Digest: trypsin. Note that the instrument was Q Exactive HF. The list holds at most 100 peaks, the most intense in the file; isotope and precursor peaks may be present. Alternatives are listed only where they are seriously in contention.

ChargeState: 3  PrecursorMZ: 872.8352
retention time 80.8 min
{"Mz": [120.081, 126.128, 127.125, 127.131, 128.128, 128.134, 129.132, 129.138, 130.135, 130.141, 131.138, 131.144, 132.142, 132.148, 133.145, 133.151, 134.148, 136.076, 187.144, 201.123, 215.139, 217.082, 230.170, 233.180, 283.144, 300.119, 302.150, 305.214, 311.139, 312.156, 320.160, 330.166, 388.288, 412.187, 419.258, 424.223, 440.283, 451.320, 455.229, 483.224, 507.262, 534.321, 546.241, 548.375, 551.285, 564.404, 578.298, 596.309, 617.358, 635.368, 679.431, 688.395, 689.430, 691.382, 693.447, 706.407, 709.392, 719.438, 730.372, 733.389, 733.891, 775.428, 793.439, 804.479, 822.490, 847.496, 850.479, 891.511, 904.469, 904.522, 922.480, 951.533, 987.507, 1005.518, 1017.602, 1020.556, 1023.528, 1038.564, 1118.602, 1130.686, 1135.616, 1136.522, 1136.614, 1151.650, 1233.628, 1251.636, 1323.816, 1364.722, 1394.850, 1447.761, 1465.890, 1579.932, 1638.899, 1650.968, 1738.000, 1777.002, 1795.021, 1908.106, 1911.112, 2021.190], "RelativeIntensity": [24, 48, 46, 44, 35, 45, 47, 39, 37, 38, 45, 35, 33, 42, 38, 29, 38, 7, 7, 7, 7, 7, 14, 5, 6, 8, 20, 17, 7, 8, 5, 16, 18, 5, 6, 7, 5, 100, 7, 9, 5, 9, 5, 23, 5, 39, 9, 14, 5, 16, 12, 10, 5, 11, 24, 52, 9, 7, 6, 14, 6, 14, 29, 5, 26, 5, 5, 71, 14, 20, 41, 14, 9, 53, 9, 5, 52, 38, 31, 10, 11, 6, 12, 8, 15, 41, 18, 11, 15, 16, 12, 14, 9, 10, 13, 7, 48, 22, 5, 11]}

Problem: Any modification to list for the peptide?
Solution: Yes, the peptide is modified: a TMTpro tag on K14 and a TMTpro tag on K19.

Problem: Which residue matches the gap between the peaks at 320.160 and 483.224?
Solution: A difference of 163.064 is observed; it matches tyrosine (Y), residue mass 163.063.

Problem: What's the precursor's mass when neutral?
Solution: Multiplying (m/z − 1.00728) by 3 gives a neutral mass of 2615.484 Da.

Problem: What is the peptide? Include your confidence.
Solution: ATFYLLIGSANAAK(+304.21)PDLDK(+304.21) (probable, 90%) / ATFYLLIGSANAAK(+304.21)PDDLK(+304.21) (unlikely, 5%)

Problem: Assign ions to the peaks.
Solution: immonium F at 120.081 | tag reporter at 126.128 | tag reporter at 127.125 | tag reporter at 127.131 | tag reporter at 128.128 | tag reporter at 128.134 | tag reporter at 129.132 | tag reporter at 129.138 | tag reporter at 130.135 | tag reporter at 130.141 | tag reporter at 131.138 | tag reporter at 131.144 | tag reporter at 132.142 | tag reporter at 132.148 | tag reporter at 133.145 | tag reporter at 133.151 | tag reporter at 134.148 | immonium Y at 136.076 | b3-H2O at 302.150 | cleaved tag at 305.214 | b3 at 320.160 | int(TFY) at 412.187 | int(FYL) at 424.223 | y1 at 451.320 | a4 at 455.229 | b4 at 483.224 | b5-H2O at 578.298 | b5 at 596.309 | y3 at 679.431 | int(NAAK(+304.21)) at 689.430 | b6-H2O at 691.382 | b6 at 709.392 | y5 at 891.511 | y6 at 1323.816 | y7 at 1394.850 | y8 at 1465.890 | y9 at 1579.932 | y10 at 1650.968 | y11 at 1738.000 | y12-H2O at 1777.002 | y12 at 1795.021 | y13 at 1908.106 | y14 at 2021.190